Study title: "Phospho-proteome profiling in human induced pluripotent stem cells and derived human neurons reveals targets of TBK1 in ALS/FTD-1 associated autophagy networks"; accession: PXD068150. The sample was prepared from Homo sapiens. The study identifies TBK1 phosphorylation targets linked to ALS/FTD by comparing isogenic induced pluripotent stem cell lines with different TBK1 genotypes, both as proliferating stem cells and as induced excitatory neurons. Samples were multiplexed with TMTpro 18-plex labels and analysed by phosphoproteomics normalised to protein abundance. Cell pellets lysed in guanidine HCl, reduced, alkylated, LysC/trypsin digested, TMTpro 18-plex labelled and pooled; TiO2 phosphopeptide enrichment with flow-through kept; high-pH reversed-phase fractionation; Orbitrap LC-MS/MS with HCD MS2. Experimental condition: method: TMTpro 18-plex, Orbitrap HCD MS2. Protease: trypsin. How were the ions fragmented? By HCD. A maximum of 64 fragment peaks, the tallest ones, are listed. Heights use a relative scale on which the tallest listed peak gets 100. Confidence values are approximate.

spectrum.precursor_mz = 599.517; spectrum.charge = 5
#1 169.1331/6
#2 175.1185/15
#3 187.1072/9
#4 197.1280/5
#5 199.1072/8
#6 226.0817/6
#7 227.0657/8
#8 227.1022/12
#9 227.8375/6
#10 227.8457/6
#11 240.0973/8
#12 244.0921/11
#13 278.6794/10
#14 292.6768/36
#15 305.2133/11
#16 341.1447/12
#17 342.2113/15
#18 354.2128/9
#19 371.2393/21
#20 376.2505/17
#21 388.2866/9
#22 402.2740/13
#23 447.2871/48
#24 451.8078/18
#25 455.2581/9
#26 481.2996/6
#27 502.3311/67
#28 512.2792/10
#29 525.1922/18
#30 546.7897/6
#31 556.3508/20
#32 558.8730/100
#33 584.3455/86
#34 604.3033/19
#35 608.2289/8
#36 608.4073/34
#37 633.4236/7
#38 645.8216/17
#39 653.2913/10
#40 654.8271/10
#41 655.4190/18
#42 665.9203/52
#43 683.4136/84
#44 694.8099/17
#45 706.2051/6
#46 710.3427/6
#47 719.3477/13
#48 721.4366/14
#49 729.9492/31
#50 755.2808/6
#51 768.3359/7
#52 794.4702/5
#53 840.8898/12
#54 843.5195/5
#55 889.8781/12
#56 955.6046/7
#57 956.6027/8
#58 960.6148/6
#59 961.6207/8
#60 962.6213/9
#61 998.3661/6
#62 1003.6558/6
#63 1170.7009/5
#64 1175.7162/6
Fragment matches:
175.1185	y1 +R
371.2393	y3 +PV
402.2740	y4++ +K(tmtpro)
451.8078	y5++ +V
1003.6558	y6 +T
502.3311	y6++
558.8730	y7++ +L
608.4073	y8++ +V
665.9203	y9++ +D
729.9492	y10++ +Q
794.4702	y11++ +E
376.2505	b1 +(tmtpro)-A
447.2871	b2 +A
584.3455	b3 +H
292.6768	b3++
683.4136	b4 +V
342.2113	b4++
455.2581	b6++ +PE
512.2792	b7++ +N
653.2913	b9++ +S(ph)D
768.3359	b11++ +TE
889.8781	b13++ +QD
354.2128	y3-NH3
721.4366	y10-NH3++
546.7897	b8-H3PO4++
604.3033	b9-H3PO4++
654.8271	b10-H3PO4++
694.8099	b10-H2O++
719.3477	b11-H3PO4++
840.8898	b13-H3PO4++
556.3508	a3
655.4190	a4
169.1331	int(VP-CO)
197.1280	int(VP)
199.1072	int(PE-CO)
226.0817	int(EN-H2O)
227.1022	int(PE)
244.0921	int(EN)
341.1447	int(PEN)
633.4236	int(TVK(tmtpro))
305.2133	whole tag
Peptide candidates: {"(tmtpro)-AAHVPENS(ph)DTEQDVLTVK(tmtpro)PVR": "99%"}
Modifications: a TMTpro tag on the N-terminus, phosphorylation on S8 and a TMTpro tag on K18 | Formula: C114[13C]14H212N31[15N]4O44P | Matched intensity: 83% | Source protein: Zinc finger protein 106 (ZNF106, Q9H2Y7) | Taxon: Homo sapiens | Observed mass: 2992.549 Da